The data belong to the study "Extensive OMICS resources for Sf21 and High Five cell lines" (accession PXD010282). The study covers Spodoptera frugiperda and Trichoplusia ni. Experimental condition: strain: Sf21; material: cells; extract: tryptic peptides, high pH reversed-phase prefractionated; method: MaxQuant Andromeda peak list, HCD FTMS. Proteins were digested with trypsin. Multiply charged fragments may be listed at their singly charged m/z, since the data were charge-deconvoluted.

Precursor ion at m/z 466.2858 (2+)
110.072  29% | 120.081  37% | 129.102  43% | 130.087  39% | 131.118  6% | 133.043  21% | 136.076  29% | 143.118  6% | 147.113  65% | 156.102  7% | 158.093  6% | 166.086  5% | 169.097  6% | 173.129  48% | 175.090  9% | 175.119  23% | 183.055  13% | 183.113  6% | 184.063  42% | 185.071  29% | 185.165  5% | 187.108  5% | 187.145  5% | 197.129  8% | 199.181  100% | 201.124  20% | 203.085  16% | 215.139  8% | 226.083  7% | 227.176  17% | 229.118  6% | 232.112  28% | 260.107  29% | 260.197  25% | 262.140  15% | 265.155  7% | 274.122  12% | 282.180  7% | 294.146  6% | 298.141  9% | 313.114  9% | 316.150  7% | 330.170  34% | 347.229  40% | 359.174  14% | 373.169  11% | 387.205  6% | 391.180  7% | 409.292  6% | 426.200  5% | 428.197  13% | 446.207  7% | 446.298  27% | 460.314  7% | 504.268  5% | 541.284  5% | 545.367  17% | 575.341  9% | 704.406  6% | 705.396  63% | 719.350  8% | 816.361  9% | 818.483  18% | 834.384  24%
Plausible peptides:
* LLC(+57.02)VVSLK 99%
Mods: carbamidomethylation on C3
Explained intensity: 44%
Bonds covered: 7 of 7
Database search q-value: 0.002
Measured neutral mass: 930.557 Da
Ion assignments: 129.10 (y1-H2O); 130.09 (y1-NH3); 133.04 (imm. C(cam)); 147.11 (y1); 199.18 (a2); 215.14 (y4-NH3++); 227.18 (b2); 260.20 (y2); 347.23 (y3); 359.17 (C(+57.02)VV internal); 387.21 (b3); 446.21 (C(+57.02)VVS internal); 446.30 (y4); 545.37 (y5); 705.40 (y6); 818.48 (y7)